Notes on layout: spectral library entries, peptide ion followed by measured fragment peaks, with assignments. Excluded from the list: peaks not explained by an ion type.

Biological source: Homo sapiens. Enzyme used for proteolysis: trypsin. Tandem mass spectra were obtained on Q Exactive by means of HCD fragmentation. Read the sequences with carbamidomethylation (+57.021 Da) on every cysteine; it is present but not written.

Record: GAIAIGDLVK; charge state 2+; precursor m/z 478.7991
86.097, int 100 [Imm-L/I]
715.444, int 22 [y(7)+]
644.408, int 13 [y(6)+]
242.152, int 12 [b(3)+]
531.320, int 12 [y(5)+]
72.082, int 11 [Imm-V]
147.114, int 7 [y(1)+]
157.135, int 6 [int. AI-CO]
101.073, int 6 [a(2)+]
286.140, int 5 [int. IGD]
313.190, int 5 [b(4)+]
185.130, int 5 [int. AI]
129.104, int 5 [y(1)-H2O+]
129.068, int 4 [b(2)+]
246.183, int 3 [y(2)+]
130.087, int 3 [y(1)-NH3+]
84.081, int 3 [Imm-K-NH3]
359.268, int 3 [y(3)+]
173.058, int 3 [int. GD]
828.543, int 2 [y(8)+]
399.230, int 2 [int. IGDL]
470.275, int 2 [precursor-NH3++]
285.194, int 2 [a(4)+]
385.211, int 1 [int. GDLV]
Est. probability: 99%